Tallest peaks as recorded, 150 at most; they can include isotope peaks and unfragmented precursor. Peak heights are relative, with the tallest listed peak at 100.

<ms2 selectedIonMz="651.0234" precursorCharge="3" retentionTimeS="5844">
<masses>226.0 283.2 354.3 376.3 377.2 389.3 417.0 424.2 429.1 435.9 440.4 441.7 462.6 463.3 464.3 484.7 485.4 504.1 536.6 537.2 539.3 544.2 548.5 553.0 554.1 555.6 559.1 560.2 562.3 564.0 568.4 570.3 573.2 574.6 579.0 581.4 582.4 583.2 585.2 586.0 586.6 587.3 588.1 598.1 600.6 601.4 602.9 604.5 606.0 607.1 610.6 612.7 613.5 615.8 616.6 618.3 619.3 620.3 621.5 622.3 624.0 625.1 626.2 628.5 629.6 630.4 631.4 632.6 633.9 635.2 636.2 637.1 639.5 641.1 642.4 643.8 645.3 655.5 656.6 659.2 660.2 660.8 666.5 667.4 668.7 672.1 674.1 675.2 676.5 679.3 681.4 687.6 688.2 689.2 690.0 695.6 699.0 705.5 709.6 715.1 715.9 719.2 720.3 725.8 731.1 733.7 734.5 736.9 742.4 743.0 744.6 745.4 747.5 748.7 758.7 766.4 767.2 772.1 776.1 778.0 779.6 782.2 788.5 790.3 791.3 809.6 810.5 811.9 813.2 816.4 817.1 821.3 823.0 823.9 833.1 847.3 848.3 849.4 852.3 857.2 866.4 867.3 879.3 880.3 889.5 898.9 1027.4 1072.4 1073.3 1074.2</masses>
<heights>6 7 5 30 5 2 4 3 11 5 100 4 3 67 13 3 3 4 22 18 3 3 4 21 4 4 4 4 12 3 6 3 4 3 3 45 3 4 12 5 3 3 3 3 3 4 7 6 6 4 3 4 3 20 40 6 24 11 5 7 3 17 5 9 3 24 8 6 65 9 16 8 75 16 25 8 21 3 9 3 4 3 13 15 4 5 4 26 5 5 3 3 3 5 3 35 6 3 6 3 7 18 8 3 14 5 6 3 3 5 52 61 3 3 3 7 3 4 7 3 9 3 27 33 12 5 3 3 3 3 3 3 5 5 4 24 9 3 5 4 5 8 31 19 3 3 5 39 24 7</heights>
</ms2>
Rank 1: [TMT6plex]-MNMLAGPQPYGVSK[TMT6plex] - 99%
Formula: C81[13C]8H145N19[15N]2O23S2 | Theoretical neutral mass: 1950.0473 Da | Bond coverage: 9 of 13 | From protein: 182 kDa tankyrase-1-binding protein (Tnks1bp1, P58871) | Order taken from the database: M1-L4, P7-Q8
Explained peaks: 376.3 -> y1, 463.3 -> y2, 562.3 -> y3, 619.3 -> y4, 879.3 -> y6, 440.4 -> y6++, 553.0 -> y8++, 581.4 -> y9++, 616.6 -> y10++, 719.2 -> b4, 790.3 -> b5, 847.3 -> b6, 1072.4 -> b8, 536.6 -> b8++, 585.2 -> b9++, 695.6 -> b11++, 745.4 -> b12++, 788.5 -> b13++, 645.3 -> precursor-H2O+++, 377.2 -> y1 13C, 464.3 -> y2 13C, 620.3 -> y4 13C, 720.3 -> b4 13C, 791.3 -> b5 13C, 848.3 -> b6 13C, 880.3 -> y6 13C, 1073.3 -> b8 13C

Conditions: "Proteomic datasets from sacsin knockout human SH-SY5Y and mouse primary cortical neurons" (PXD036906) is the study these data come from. The sample was sourced from Mus musculus. The sample was digested using trypsin. Note that fragmentation was by CID. Fragment tolerance: 0.5 m/z.